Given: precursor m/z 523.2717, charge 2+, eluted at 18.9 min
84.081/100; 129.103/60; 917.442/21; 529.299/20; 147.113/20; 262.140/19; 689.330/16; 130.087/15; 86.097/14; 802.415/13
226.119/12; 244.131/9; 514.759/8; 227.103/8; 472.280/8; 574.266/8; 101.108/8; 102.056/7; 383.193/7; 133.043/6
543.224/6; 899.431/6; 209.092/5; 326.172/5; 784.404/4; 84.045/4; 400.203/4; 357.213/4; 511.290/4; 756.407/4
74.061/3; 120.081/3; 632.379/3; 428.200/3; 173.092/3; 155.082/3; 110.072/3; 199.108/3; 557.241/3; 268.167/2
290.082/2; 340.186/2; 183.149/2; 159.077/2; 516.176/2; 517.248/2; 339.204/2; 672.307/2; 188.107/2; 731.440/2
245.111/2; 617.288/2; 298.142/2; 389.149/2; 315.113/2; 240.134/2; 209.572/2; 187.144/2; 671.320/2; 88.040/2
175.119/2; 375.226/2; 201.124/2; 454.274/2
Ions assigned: 84.081 [K-NH3 immonium], 86.097 [L/I immonium], 88.040 [D immonium], 101.108 [a1], 129.103 [y1-H2O], 130.087 [y1-NH3], 133.043 [C(cam) immonium], 147.113 [y1], 155.082 [internal-GP], 226.119 [b2-H2O], 227.103 [b2-NH3], 244.131 [b2], 245.111 [y2-NH3], 262.140 [y2], 268.167 [internal-GPL], 315.113 [internal-C(cam)GP], 326.172 [internal-PLD], 339.204 [b3-H2O], 340.186 [b3-NH3], 357.213 [b3], 375.226 [y3], 383.193 [internal-GPLD], 389.149 [internal-DLC(cam)], 428.200 [internal-LC(cam)GP], 472.280 [y4], 511.290 [y5-H2O], 514.759 [precursor-NH3^2], 517.248 [b4], 529.299 [y5], 557.241 [b5-NH3], 574.266 [b5], 671.320 [b6], 672.307 [y6-NH3], 689.330 [y6], 756.407 [a7], 784.404 [b7], 802.415 [y7], 899.431 [b8], 917.442 [y8]
Match: KDLC(cam)GPLDK (confidence 0.99)
PTMs: carbamidomethylation on C4; Molecular formula: C44H76N12O15S; Monoisotopic mass: 1044.5274 Da; Mass error: +1.4 ppm; Share of listed intensity explained: 86%; Cleavages seen: 8 of 8; Neutral mass: 1044.529 Da

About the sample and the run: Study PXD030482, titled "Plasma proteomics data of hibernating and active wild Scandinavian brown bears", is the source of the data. Material from Ursus arctos arctos was analysed. EDTA plasma denatured with deoxycholate, reduced, alkylated, 50K MWCO filtration, permeate trypsin digested, StageTip desalted; nanoLC (C18, 60 min gradient) Q Exactive HF, data-dependent top-20 HCD, positive mode. Sample details: material: blood plasma (EDTA); extract: 50K MWCO filter permeate. Enzyme: trypsin. Fragmentation by HCD; spectra measured on Q Exactive HF.